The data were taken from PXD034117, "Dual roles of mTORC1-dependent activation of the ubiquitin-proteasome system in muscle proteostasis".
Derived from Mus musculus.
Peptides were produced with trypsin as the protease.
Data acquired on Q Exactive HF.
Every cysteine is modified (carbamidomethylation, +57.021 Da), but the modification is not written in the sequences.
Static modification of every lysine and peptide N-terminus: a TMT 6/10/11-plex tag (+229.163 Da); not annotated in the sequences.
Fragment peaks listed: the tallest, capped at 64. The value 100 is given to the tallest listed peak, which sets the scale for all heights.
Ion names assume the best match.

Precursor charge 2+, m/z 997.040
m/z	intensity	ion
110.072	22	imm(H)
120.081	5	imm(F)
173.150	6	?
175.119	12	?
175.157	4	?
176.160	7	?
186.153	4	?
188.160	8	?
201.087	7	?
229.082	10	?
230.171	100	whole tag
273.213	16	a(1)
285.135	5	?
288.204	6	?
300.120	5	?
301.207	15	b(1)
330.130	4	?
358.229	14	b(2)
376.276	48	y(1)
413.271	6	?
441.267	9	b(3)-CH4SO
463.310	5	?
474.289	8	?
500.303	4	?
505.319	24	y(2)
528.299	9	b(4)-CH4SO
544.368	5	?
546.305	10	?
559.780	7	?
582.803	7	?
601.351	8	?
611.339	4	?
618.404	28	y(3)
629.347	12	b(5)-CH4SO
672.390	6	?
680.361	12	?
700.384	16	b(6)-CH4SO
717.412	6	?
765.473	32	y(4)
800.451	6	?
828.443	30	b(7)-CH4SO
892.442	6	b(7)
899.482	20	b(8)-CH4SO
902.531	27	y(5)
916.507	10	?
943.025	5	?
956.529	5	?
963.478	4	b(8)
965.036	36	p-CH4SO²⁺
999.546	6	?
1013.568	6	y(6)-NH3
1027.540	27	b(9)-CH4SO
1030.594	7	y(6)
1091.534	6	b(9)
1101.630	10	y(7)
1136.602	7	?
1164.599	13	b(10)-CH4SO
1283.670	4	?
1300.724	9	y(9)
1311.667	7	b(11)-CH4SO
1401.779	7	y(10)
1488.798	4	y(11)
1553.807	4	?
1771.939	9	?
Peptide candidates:
  AGM(+15.99)STAQAQHFLEK - 99%
Modifications: oxidation on M3
Elemental formula: C81[13C]8H143N21[15N]2O26S
Share of listed intensity explained: 72%
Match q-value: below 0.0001
Organism: Mus musculus
Order not shown by the fragments: A6-Q7